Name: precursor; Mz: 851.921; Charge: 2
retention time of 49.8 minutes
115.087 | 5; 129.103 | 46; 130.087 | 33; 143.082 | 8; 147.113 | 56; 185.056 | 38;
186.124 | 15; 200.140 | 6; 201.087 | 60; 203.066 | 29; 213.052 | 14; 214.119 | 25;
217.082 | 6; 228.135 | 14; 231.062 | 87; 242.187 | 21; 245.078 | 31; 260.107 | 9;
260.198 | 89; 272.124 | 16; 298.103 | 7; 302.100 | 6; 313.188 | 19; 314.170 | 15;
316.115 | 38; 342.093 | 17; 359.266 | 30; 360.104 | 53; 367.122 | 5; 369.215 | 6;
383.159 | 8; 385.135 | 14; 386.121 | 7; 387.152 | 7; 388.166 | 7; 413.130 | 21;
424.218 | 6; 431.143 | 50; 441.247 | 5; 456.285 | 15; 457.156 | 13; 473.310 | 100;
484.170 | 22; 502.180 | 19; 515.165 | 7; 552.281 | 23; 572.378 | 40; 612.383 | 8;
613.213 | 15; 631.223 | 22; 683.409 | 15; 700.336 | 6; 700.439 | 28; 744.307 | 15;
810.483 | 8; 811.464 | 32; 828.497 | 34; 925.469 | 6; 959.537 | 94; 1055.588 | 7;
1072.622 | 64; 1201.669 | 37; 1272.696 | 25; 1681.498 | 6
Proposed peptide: DDEAAELMQQVNVLK
Certainty: secure
Modifications: none
Elemental formula: C71H119N19O27S
Share of listed intensity explained: 89%
Cleavages seen: 13 of 14
From protein: Microtubule-associated protein RP/EB family member 1 (MAPRE1, Q15691)
Stretches of unproven order: none
Fragment ions:
115.087 | 5 internal-AA-CO; 129.103 | 46 y1-H2O; 130.087 | 33 y1-NH3; 143.082 | 8 internal-AA; 147.113 | 56 y1; 185.056 | 38 unassigned;
186.124 | 15 internal-VN-CO; 200.140 | 6 internal-QV-CO; 201.087 | 60 internal-EA; 203.066 | 29 a2; 213.052 | 14 b2-H2O; 214.119 | 25 internal-VN;
217.082 | 6 internal-DE-CO; 228.135 | 14 internal-QV; 231.062 | 87 b2; 242.187 | 21 y2-H2O; 245.078 | 31 internal-DE; 260.107 | 9 internal-MQ;
260.198 | 89 y2; 272.124 | 16 internal-EAA; 298.103 | 7 internal-DEA-H2O; 302.100 | 6 unassigned; 313.188 | 19 internal-VNV; 314.170 | 15 internal-AEL;
316.115 | 38 internal-DEA; 342.093 | 17 b3-H2O; 359.266 | 30 y3; 360.104 | 53 b3; 367.122 | 5 unassigned; 369.215 | 6 unassigned;
383.159 | 8 unassigned; 385.135 | 14 unassigned; 386.121 | 7 unassigned; 387.152 | 7 internal-DEAA; 388.166 | 7 internal-MQQ; 413.130 | 21 b4-H2O;
424.218 | 6 unassigned; 431.143 | 50 b4; 441.247 | 5 internal-QVNV; 456.285 | 15 y4-NH3; 457.156 | 13 unassigned; 473.310 | 100 y4;
484.170 | 22 b5-H2O; 502.180 | 19 b5; 515.165 | 7 unassigned; 552.281 | 23 unassigned; 572.378 | 40 y5; 612.383 | 8 unassigned;
613.213 | 15 b6-H2O; 631.223 | 22 b6; 683.409 | 15 y6-NH3; 700.336 | 6 unassigned; 700.439 | 28 y6; 744.307 | 15 b7;
810.483 | 8 unassigned; 811.464 | 32 y7-NH3; 828.497 | 34 y7; 925.469 | 6 unassigned; 959.537 | 94 y8; 1055.588 | 7 y9-NH3;
1072.622 | 64 y9; 1201.669 | 37 y10; 1272.696 | 25 y11; 1681.498 | 6 unassigned

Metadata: Sample source (organism): Homo sapiens. Fragmentation used: HCD.